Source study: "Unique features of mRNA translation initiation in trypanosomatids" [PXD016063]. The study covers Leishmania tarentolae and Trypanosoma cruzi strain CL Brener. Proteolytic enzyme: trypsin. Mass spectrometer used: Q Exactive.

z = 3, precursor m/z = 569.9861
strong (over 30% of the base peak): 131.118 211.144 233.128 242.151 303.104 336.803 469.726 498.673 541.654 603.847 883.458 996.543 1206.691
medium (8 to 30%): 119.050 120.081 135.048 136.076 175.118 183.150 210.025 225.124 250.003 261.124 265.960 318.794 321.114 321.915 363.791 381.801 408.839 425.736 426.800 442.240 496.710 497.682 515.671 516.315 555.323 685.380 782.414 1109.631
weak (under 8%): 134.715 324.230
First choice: LQPYPLITHELVER [0.99]
Mods: none | Monoisotopic mass: 1706.9356 Da | Precursor mass error: +0.5 ppm | Share of listed intensity explained: 36% | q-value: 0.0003 | Observed mass: 1706.936 Da | Stretches of unproven order: L1-Q2, H9-E10, L11-E13
Identified fragments:
136.08 imm. Y
175.12 y1
225.12 b2-NH3
242.15 b2
324.23 int(PLI)
442.24 y7++
516.32 y4
555.32 y9++
603.85 y10++
685.38 y11++
782.41 y6
883.46 y7
996.54 y8
1109.63 y9
1206.69 y10